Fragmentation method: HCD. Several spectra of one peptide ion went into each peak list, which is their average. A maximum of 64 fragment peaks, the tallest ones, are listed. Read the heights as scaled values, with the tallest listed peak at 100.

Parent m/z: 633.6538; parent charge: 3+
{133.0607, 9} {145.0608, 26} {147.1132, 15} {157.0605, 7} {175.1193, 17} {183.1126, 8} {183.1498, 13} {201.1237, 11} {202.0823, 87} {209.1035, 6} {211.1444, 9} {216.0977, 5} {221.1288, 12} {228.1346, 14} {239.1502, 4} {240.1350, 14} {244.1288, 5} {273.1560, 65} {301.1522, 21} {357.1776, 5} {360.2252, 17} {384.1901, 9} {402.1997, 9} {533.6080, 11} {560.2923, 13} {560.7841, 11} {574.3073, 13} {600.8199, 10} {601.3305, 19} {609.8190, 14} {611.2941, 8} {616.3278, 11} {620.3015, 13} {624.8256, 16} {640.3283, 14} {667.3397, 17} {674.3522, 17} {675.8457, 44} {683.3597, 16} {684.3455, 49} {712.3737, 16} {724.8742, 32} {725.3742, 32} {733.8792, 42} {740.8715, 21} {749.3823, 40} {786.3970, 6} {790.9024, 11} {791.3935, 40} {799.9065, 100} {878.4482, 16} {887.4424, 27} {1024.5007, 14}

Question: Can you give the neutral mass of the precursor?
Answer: 1897.940 Da = 3 × (m/z − 1.00728).

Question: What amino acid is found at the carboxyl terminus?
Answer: Asparagine [N].

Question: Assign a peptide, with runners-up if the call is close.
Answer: SGGVTFAARPQDHSQKVN (prob. 99%)

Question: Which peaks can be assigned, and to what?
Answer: 133.06 y1, 145.06 b2, 183.11 VT-H2O internal, 201.12 VT internal, 202.08 b3, 216.10 SQ internal, 273.16 a4, 301.15 b4, 360.23 y3, 384.19 b5-H2O, 402.20 b5, 620.30 b7, 640.33 y11 2+, 667.34 y12-NH3 2+, 675.85 y12 2+, 712.37 y6, 740.87 y13-NH3 2+, 749.38 y13 2+, 790.90 y14-H2O 2+, 791.39 y14-NH3 2+, 799.91 y14 2+

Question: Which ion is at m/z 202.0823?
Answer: The annotation at m/z 202.0823 is b3, which stands for the first 3 residues (SGG), charge 1+.

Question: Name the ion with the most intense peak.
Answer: The peak at m/z 799.9065 is the ion y14 2+, which here means the last 14 residues (TFAARPQDHSQKVN), charge 2+.